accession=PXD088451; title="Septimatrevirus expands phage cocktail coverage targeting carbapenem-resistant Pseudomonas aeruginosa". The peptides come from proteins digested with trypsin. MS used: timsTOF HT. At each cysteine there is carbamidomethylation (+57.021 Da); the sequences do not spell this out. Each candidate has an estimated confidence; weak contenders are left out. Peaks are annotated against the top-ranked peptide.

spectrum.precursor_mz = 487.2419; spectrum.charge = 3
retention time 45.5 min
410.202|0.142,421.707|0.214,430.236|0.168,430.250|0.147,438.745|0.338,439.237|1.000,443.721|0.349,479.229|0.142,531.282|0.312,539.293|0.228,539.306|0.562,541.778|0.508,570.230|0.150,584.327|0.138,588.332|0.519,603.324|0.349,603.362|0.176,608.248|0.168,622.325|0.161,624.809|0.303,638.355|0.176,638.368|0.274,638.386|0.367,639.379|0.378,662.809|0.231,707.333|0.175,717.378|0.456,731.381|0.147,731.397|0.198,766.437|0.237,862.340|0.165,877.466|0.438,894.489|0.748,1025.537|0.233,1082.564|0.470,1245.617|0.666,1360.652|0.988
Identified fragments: 539.306 (y5); 638.368 (y6 +V); 766.437 (y7 +Q); 894.489 (y8 +Q); 1025.537 (y9 +M); 1082.564 (y10 +G); 541.778 (y10²⁺); 1245.617 (y11 +Y); 1360.652 (y12 +D); 877.466 (y8-NH3); 439.237 (y8-NH3²⁺)
Likeliest peptide: VDYGMQQVVHGAR (confidence 0.99)
Mods: none
Formula: C62H98N20O19S
Calculated monoisotopic mass: 1458.7038 Da
Precursor error: +0.1 ppm
Share of listed intensity explained: 49%
Observed mass: 1458.704 Da